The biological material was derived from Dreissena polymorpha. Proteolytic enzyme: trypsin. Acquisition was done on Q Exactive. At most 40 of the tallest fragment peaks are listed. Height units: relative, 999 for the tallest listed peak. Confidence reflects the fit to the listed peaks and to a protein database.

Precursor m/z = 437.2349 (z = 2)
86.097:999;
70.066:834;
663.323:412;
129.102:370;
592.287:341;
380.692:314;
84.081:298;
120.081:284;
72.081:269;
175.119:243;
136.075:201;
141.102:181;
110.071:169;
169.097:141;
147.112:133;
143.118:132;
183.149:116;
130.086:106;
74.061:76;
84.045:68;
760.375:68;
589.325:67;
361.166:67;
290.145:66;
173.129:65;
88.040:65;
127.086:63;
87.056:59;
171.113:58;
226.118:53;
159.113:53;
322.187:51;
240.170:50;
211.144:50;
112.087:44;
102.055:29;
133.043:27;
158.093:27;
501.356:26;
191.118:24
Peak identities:
mz,ion
70.07,Imm-P
72.08,Imm-V
74.06,Imm-T
86.10,Imm-L/I
112.09,Imm-R-NH3
133.04,Imm-C(cam)
141.10,int. PA-CO
158.09,y1-NH3
169.10,int. PA
175.12,y1
183.15,a2
211.14,b2
226.12,int. PAG
380.69,y7²⁺
592.29,y5
663.32,y6
760.38,y7
Candidates, best first:
1) LPAGVTC[Carbamidomethyl]R 0.95
Theoretical neutral mass: 872.4538 Da
Precursor error: +1.6 ppm
Measured neutral mass: 872.455 Da
Order not fixed by the main ion series: G4-C7